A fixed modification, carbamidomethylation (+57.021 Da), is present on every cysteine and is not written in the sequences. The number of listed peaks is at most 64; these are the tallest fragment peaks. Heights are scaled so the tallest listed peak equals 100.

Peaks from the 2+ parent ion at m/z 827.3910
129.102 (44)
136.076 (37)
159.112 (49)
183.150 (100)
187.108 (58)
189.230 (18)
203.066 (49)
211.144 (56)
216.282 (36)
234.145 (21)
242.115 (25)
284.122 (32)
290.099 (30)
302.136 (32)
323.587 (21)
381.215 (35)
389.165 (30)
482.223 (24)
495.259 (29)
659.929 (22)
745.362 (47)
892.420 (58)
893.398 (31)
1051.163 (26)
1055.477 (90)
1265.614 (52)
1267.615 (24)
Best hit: VSDSPIYFSYNFSK
Confidence: almost certain, 99%
Modified residues: none
Formula: C78H108N16O24
Share of listed intensity explained: 79%
Cleavages seen: 9 of 13
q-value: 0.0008
Taxon: Anncaliia algerae
Measured neutral mass: 1652.767 Da
Residues whose order the peaks leave open: V1-S2, P5-I6, S9-Y10, S13-K14
Assigned peaks:
m/z 129.102: y1-H2O
m/z 136.076: imm Y
m/z 159.112: a2
m/z 183.150: internal PI-CO
m/z 187.108: b2
m/z 203.066: internal SD
m/z 211.144: internal PI
m/z 234.145: y2
m/z 284.122: b3-H2O
m/z 290.099: internal SDS
m/z 302.136: b3
m/z 381.215: y3
m/z 389.165: b4
m/z 495.259: y4
m/z 745.362: y6
m/z 892.420: y7
m/z 1055.477: y8
m/z 1265.614: y10

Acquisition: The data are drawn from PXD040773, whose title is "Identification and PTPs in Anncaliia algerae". Sample: Anncaliia algerae. Experimental condition: material: purified polar tubes from germinated spores; extract: total extract: 2.5% SDS with 100 mM DTT. Digestion enzyme: trypsin. Tandem mass spectra were obtained on Q Exactive HF by means of HCD fragmentation.